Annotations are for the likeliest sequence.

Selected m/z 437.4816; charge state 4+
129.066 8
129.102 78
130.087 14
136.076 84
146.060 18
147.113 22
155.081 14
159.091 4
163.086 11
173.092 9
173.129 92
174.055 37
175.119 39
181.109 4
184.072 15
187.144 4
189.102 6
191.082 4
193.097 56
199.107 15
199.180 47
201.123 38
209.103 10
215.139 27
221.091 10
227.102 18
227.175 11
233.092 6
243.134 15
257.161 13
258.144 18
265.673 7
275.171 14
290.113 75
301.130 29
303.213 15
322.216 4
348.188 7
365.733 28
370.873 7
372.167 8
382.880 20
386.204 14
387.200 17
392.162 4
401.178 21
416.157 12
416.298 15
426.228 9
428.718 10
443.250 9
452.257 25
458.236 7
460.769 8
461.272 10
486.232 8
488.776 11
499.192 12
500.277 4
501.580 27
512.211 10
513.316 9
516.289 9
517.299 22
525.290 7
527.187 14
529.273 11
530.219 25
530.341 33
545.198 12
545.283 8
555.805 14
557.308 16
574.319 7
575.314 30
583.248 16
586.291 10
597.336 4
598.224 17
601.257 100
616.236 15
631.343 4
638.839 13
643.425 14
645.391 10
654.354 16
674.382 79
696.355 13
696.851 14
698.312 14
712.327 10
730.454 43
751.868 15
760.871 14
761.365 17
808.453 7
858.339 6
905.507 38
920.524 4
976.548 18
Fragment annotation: 129.10 [y1-H2O], 130.09 [y1-NH3], 136.08 [Imm-Y], 147.11 [y1], 199.18 [a2], 227.18 [b2], 257.16 [y2-H2O], 258.14 [y2-NH3], 275.17 [y2], 372.17 [internal YHA], 386.20 [y3-H2O], 416.16 [internal DYH], 426.23 [y10^3], 488.78 [y8^2], 500.28 [y4-NH3], 517.30 [y4], 545.20 [internal EDYH], 545.28 [y13^3], 557.31 [y9^2], 631.34 [internal PYKLE], 638.84 [y10^2], 645.39 [y5], 696.36 [y11^2], 696.85 [y11^2 iso1], 751.87 [y12-H2O^2], 760.87 [y12^2], 808.45 [y6], 905.51 [y7], 976.55 [y8]
ID: IIEDYHAPYKLEQK (very strong, 99%)
Elemental formula: C81H123N19O24
Calculated mass: 1745.8988 Da
Precursor error: -0.9 ppm
Matched intensity: 29%
Residues the ladder does not order: L11-E12

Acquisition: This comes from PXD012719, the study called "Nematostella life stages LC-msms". Taxon: Nematostella vectensis. The protein sample was treated with trypsin for digestion. Precursors were fragmented using HCD; instrument: Q Exactive.